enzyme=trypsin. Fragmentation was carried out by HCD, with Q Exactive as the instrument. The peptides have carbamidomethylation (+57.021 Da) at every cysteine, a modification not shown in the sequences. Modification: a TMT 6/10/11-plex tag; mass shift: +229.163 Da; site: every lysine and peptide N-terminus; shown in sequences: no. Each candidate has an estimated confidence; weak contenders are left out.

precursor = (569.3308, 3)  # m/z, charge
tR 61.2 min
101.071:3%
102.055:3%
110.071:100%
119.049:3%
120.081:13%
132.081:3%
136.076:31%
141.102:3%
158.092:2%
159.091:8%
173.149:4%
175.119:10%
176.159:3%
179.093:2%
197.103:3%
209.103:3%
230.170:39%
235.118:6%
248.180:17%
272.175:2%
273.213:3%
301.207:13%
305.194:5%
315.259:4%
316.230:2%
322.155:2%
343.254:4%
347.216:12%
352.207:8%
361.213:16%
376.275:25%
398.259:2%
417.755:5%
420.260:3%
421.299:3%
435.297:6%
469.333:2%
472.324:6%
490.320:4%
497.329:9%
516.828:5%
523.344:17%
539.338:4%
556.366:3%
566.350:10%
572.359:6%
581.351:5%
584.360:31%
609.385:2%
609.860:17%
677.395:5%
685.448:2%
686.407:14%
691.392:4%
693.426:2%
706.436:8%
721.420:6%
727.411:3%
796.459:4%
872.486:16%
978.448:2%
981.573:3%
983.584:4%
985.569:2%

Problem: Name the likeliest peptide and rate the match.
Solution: APVSHIWYFK [very high, 99%]

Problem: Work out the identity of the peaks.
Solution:
376.275,y(1) +K
523.344,y(2) +F
686.407,y(3) +Y
872.486,y(4) +W
985.569,y(5) +I
301.207,b(1) +A
398.259,b(2) +P
497.329,b(3) +V
584.360,b(4) +S
721.420,b(5) +H
361.213,b(5)++
417.755,b(6)++ +I
566.350,b(4)-H2O
352.207,b(5)-H2O++
273.213,a(1)
469.333,a(3)
556.366,a(4)
693.426,a(5)
110.071,H immonium
120.081,F immonium
136.076,Y immonium
159.091,W immonium
230.170,whole tag

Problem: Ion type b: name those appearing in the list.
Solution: b1, b2, b3, b4, b5 and b6.

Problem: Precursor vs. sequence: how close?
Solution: Expected m/z 569.3325; deviation -3.0 ppm.